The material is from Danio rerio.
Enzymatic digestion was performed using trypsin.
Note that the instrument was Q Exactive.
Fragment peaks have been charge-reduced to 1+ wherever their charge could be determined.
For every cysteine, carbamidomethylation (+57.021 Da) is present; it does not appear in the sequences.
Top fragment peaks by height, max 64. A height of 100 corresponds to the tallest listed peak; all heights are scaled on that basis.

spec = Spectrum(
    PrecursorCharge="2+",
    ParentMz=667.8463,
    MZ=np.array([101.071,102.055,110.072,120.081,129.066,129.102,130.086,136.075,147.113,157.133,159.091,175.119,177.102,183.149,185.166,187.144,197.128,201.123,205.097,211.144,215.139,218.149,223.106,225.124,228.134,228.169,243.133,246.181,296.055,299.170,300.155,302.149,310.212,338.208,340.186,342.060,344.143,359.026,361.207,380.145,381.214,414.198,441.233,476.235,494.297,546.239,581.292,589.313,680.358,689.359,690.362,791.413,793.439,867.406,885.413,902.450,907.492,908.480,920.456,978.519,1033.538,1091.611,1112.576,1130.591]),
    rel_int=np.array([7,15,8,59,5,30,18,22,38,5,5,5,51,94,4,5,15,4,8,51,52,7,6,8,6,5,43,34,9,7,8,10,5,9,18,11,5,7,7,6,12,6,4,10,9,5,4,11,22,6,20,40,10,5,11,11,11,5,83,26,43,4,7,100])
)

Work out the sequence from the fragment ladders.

The precursor appears at m/z 667.8463 with charge 2+; its neutral mass is 1333.678 Da.

The y series goes from the C-terminus, and its starting value is water plus a proton (19.018):
y1 147.113: +128.095 = K
y2 246.181: +99.068 = V
y3 361.207: +115.026 = D
y4 476.235: +115.028 = D
y5 589.313: +113.078 = L/I
y6 690.362: +101.049 = T
y7 791.413: +101.051 = T
y8 920.456: +129.043 = E
y9 1033.538: +113.082 = L/I
y10 1130.591: +97.053 = P
Final y -> MH+: 204.09 = tentatively F + G, order unknown

The b ladder begins at 1.007 (a proton) and is read from the N-terminus:
b2 205.097: +204.090 = tentatively F + G, order unknown
b3 302.149: +97.052 = P

That gives (204.090 Da)PLETTLDDVK; these steps do not settle the rest. Leu and Ile weigh the same, so both are written L.

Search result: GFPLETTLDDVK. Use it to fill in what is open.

The gap of 204.090 is GF, calculated 204.090.
Calculated mass 1333.677 Da; observed 1333.678 Da.

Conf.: 0.99
Annotation:
1130.591,y10
183.149,PL-CO internal
920.456,y8
120.081,immonium F
215.139,TL internal
177.102,a2
211.144,PL internal
243.133,LE internal
1033.538,y9
791.413,y7
147.113,y1
246.181,y2
129.102,y1-H2O
690.362,y6
340.186,PLE internal
130.086,y1-NH3
102.055,immonium E
197.128,TL-H2O internal
589.313,y5
902.450,y8-H2O
476.235,y4
302.149,b3
205.097,b2
225.124,LE-H2O internal
1112.576,y10-H2O
361.207,y3
344.143,LDD internal
228.169,y2-H2O
187.144,TL-CO internal
441.233,PLET internal